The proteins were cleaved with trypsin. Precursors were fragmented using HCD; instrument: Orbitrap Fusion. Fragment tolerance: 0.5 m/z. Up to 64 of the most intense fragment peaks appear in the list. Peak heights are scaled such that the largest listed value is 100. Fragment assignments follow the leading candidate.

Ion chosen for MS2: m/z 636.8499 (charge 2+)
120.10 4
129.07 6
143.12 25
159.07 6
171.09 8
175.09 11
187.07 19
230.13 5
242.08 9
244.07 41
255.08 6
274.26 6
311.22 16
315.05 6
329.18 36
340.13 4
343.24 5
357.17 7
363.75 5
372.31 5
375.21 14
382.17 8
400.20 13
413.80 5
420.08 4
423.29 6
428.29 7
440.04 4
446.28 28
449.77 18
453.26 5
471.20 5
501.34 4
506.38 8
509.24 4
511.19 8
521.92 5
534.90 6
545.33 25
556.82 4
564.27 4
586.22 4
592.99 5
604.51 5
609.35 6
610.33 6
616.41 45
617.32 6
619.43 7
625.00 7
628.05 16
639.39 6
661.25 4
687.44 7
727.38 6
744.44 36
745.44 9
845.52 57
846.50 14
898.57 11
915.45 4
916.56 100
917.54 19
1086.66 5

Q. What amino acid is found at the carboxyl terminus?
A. It is arginine (R).

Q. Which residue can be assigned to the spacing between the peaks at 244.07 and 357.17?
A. The step is 113.10; leucine or isoleucine (L/I) has residue mass 113.08 and matches it.

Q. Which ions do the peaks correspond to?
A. 175.09 is y1; 274.26 is y2; 375.21 is y3; 446.28 is y4; 545.33 is y5; 616.41 is y6; 744.44 is y7; 845.52 is y8; 423.29 is y8++; 916.56 is y9; 1086.66 is y11; 187.07 is b2; 244.07 is b3; 357.17 is b4; 727.38 is y7-NH3; 449.77 is y9-H2O++; 511.19 is b6-H2O; 639.39 is b7-H2O; 159.07 is a2; 329.18 is a4; 400.20 is a5; 898.57 is b10 or y9-H2O; 628.05 is prec-H2O++; 617.32 is y6 M+1; 745.44 is y7 M+1; 846.50 is y8 M+1; 917.54 is y9 M+1

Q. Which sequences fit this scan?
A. GEGIATQAVATVR
Confidence: very strong, 99%

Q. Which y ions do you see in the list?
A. y1, y2, y3, y4, y5, y6, y7, y8, y9 and y11.

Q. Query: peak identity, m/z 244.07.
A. Peak at m/z 244.07, assigned b3: the first 3 residues (GEG), charge 1+.

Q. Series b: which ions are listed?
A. b2, b3 and b4.